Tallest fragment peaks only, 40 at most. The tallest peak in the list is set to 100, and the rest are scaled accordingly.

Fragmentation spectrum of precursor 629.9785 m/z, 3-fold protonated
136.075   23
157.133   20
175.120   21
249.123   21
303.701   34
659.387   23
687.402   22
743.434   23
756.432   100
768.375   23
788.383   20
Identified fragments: {"y1 +R": 175.120, "y6": 659.387, "y7 +P": 756.432}
Peptide: QQLEGGFEDQPSQGVLR [possible]
Neutral mass: 1886.914 Da

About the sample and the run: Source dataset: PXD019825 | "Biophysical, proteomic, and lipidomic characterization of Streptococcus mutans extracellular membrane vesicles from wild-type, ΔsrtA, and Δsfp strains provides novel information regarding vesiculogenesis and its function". Sample organism: Streptococcus mutans serotype C. Experimental condition: material: cytoplasmic membrane; medium: Terleckyj defined medium; genotype: sfp deletion. Enzyme: trypsin. Acquisition instrument: Q Exactive HF.